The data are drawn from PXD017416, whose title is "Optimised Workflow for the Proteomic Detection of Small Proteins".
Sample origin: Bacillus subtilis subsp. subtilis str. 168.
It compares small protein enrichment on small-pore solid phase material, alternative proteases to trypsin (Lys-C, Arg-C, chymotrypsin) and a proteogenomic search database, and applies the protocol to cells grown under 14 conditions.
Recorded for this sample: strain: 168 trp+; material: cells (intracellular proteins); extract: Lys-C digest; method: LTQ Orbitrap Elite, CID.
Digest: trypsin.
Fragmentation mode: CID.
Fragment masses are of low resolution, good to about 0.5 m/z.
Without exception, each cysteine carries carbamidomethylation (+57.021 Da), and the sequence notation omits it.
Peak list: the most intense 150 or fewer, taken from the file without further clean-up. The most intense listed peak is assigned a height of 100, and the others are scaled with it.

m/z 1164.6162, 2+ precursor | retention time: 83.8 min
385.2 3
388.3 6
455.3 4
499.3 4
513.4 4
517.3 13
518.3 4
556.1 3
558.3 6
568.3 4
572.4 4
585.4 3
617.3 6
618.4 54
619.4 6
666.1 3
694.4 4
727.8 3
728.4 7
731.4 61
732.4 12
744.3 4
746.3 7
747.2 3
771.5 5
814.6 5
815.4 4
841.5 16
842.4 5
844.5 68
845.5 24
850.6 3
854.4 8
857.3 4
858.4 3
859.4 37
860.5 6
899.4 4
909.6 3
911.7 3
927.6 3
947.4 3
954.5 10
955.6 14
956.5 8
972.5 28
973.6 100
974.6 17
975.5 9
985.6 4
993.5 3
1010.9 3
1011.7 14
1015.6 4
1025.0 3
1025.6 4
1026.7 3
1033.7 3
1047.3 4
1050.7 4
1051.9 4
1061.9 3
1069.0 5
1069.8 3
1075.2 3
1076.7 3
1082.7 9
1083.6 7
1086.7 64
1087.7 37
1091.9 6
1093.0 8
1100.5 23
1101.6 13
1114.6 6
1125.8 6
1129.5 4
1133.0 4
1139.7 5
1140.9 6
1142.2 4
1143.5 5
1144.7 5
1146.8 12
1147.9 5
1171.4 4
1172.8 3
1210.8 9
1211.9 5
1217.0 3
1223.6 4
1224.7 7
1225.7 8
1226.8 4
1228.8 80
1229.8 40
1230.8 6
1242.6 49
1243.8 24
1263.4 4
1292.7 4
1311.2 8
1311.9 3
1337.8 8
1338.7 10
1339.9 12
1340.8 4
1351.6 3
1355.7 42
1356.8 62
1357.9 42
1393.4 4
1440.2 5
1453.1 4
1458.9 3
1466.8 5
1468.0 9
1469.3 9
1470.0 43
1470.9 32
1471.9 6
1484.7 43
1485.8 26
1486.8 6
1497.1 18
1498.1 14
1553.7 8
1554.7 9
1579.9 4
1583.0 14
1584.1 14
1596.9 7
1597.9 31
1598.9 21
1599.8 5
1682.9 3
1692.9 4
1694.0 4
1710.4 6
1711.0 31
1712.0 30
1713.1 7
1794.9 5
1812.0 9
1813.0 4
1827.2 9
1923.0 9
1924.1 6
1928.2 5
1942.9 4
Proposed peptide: DGEVTDEILQAALEIITEQLK (prob. 99%)
Modified residues: none; Formula: C101H170N24O38; Intensity explained: 72%; Cleavages seen: 13 of 20; Observed mass: 2327.218 Da; Residues whose order the peaks leave open: D1-T5, Q19-K21
Peak labels:
388.3	y3
499.3	y4-H2O
517.3	y4
518.3	y4+i
617.3	b6
618.4	y5
619.4	y5+i
731.4	y6
732.4	y6+i
746.3	b7
747.2	b7+i
841.5	b8-H2O
844.5	y7
845.5	y7+i
859.4	b8
860.5	b8+i
954.5	b9-H2O
955.6	y8-H2O or y17-H2O(2+)
972.5	b9
973.6	y8
974.6	y8+i
1086.7	y9
1087.7	y9+i
1100.5	b10
1101.6	b10+i
1139.7	y10-H2O
1210.8	y11-H2O
1211.9	y11-H2O+i
1224.7	b12-H2O
1225.7	b12-NH3
1226.8	b12-NH3+i
1228.8	y11
1229.8	y11+i
1242.6	b12
1243.8	b12+i
1338.7	b13-NH3
1339.9	y12-NH3
1340.8	y12-NH3+i
1355.7	b13
1356.8	y12
1357.9	y12+i
1466.8	b14-H2O
1470.0	y13
1470.9	y13+i
1484.7	b14
1485.8	b14+i
1583.0	y14
1584.1	y14+i
1597.9	b15
1598.9	b15+i
1692.9	b16-H2O
1711.0	b16
1794.9	b17-NH3
1812.0	b17
1813.0	b17+i
1827.2	y16
1923.0	b18-H2O